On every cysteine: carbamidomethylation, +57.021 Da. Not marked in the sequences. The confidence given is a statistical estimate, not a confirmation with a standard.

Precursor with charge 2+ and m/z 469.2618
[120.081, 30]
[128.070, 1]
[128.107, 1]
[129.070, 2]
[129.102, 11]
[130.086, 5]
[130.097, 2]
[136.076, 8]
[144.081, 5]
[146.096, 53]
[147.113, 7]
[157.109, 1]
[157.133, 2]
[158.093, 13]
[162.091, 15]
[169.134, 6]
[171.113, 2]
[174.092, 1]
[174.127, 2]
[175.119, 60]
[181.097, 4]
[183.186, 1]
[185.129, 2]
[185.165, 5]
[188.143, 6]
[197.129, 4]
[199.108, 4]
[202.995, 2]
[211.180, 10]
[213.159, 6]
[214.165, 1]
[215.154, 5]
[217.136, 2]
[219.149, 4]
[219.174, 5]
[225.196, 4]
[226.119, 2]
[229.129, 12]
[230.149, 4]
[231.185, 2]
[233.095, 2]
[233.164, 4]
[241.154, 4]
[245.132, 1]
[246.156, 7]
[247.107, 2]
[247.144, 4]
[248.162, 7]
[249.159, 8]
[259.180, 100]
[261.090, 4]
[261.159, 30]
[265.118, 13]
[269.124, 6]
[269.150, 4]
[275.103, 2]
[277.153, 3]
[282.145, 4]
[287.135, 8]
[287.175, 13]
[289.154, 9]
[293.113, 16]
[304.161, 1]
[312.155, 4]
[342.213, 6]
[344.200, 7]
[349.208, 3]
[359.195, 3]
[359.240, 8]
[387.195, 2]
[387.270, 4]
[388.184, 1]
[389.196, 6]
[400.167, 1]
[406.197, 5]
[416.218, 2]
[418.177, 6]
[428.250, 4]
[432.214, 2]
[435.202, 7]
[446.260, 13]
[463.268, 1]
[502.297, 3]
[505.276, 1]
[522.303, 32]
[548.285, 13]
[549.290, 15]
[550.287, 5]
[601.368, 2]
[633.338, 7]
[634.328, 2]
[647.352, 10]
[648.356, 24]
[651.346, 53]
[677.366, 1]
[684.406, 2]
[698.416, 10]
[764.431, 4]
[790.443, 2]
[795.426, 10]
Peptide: [+26.0157]-FLEYIAR - probable, 85%
Modified residues: an acetaldehyde adduct on the N-terminus
Explained intensity: 55%
Cleavages seen: 6 of 6
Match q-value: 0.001
Stretches of unproven order: none
Fragment assignments:
Imm-F: 120.081
Imm-Y: 136.076
a1: 146.096
y1-18: 157.109
internal IA-28: 157.133
y1-17: 158.093
b1: 174.092
y1: 175.119
internal IA: 185.129
y2-17: 229.129
y2: 246.156
internal YI-28: 249.159
a2: 259.180
internal EY-28: 265.118
internal EY-18: 275.103
internal YI: 277.153
b2: 287.175
internal EY: 293.113
y3-17: 342.213
y3: 359.240
internal LEY-18: 388.184
internal LEY: 406.197
b3: 416.218
y4-17: 505.276
y4: 522.303
y5-18: 633.338
y5: 651.346
y6: 764.431

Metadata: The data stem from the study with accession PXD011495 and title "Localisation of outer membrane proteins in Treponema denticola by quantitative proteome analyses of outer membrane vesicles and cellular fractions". The sample under study is from Treponema denticola ATCC 35405. Conditions of this sample: strain: ATCC 35405. Digestion of the proteins employed trypsin. Mass spectrometer used: Q Exactive.